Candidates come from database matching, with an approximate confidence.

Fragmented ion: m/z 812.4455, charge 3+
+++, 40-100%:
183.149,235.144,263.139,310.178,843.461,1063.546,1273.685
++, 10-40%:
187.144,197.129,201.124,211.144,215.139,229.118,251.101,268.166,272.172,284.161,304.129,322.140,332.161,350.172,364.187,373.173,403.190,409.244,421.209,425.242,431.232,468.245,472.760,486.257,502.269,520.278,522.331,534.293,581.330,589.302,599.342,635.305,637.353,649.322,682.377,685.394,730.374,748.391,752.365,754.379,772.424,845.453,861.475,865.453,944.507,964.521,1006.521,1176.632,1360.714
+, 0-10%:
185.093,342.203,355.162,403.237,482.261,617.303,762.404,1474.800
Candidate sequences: {"VYSAVDLLTLSPLGYASYLVYK": "99%"}
Mods: none | Precursor mass error: +4.6 ppm | Intensity explained: 78% | Bonds covered: 18 of 21 | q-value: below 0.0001 | Neutral mass: 2434.315 Da | Order not shown by the fragments: V1-Y2, T9-L10, Y21-K22
Annotated peaks: 1063.55 -> y9+; 235.14 -> a2+; 1273.69 -> y11+; 843.46 -> y7+; 183.15 -> int PL-CO; 310.18 -> y2+; 263.14 -> b2+; 772.42 -> y6+; 1360.71 -> y12+; 637.35 -> y11++; 1176.63 -> y10+; 1006.52 -> y8+; 944.51 -> b9-H2O+; 748.39 -> b7+; 268.17 -> int PLG; 409.24 -> y3+; 635.31 -> b6+; 187.14 -> int LT-CO; 522.33 -> y4+; 211.14 -> int PL; 373.17 -> int SAVD; 685.39 -> y5+; 322.14 -> int YSA; 502.27 -> b5-H2O+; 304.13 -> int YSA-H2O; 421.21 -> b4+; 215.14 -> int LT; 730.37 -> b7-H2O+; 431.23 -> int PLGY; 364.19 -> int SYL; 350.17 -> b3+; 201.12 -> int LS; 520.28 -> b5+; 332.16 -> b3-H2O+; 197.13 -> int LT-H2O; 229.12 -> int DL; 251.10 -> int YS; 861.48 -> b8+; 589.30 -> int PLGYAS; 185.09 -> int SP; 342.20 -> int DLL

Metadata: Proteolytic enzyme: trypsin. The fragmentation method was HCD.